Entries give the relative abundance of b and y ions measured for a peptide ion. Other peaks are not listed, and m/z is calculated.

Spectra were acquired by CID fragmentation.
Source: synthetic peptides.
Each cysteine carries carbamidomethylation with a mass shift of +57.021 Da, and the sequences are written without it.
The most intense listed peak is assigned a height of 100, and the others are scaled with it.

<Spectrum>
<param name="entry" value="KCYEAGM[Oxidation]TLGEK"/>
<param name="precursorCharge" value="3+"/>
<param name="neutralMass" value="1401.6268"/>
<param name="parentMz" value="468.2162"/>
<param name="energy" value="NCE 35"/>
<Mz>147.1128 167.0921 226.6017 274.1579 276.1554 289.1329 291.1230 326.6416 333.1768 347.6756 355.1523 376.1864 411.7049 428.6700 446.2609 476.2262 479.1939 535.7359 547.3086 557.7579 564.2466 581.2388 628.7679 637.7732 652.2759 694.3440 709.2974 751.3655 822.4026 856.3328 957.3805</Mz>
<RelativeIntensity>12 2 6 6 10 5 13 40 47 47 36 66 23 100 78 6 17 38 67 4 17 63 35 18 67 17 28 25 4 5 2</RelativeIntensity>
<assignment>"y1" "y3(2+)" "b3(2+)" "y5(2+)" "y2" "b2" "b4(2+)" "b5(2+)" "y3" "y6(2+)" "b6(2+)" "y7(2+)" "y8(2+)" "b7(2+)" "y4" "y9(2+)" "b8(2+)" "b9(2+)" "y5" "y10(2+)" "b10(2+)" "b4" "b11(2+)" "y11(2+)" "b5" "y6" "b6" "y7" "y8" "b7" "b8"</assignment>
</Spectrum>

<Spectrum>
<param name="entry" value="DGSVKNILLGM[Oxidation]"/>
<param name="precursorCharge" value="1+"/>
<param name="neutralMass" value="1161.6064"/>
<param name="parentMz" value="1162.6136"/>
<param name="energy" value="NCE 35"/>
<Mz>336.1588 359.1561 449.2428 487.2511 562.3269 601.2940 676.3698 714.3781 804.4648 827.4622 903.5332 940.5462 990.5652 997.5677 1047.5867</Mz>
<RelativeIntensity>1 1 2 6 1 10 5 41 13 43 4 100 4 44 40</RelativeIntensity>
<assignment>"y3" "b4" "y4" "b5" "y5" "b6" "y6" "b7" "y7" "b8" "y8" "b9" "y9" "b10" "y10"</assignment>
</Spectrum>

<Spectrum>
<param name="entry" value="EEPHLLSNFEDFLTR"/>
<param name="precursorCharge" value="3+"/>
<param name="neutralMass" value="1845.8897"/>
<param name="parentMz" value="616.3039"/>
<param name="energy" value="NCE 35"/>
<Mz>175.1190 195.1290 247.1057 259.0925 268.6632 276.1666 326.1767 356.1452 360.1898 389.2507 390.6980 403.7058 460.7273 464.2322 493.2041 521.2536 534.2615 536.3191 564.7697 651.3461 656.2962 719.3723 729.8304 780.3887 786.3724 794.9095 806.4043 859.4308 920.4472 927.4570 1067.5156 1128.5320</Mz>
<RelativeIntensity>2 4 1 6 7 34 3 7 1 43 13 5 14 28 8 9 14 49 22 100 7 14 19 52 13 28 8 2 6 8 4 2</RelativeIntensity>
<assignment>"y1" "y3(2+)" "b4(2+)" "b2" "y4(2+)" "y2" "y5(2+)" "b3" "b6(2+)" "y3" "y6(2+)" "b7(2+)" "b8(2+)" "y7(2+)" "b4" "y8(2+)" "b9(2+)" "y4" "y9(2+)" "y5" "b11(2+)" "b6" "b12(2+)" "y6" "b13(2+)" "y13(2+)" "b7" "y14(2+)" "b8" "y7" "b9" "y9"</assignment>
</Spectrum>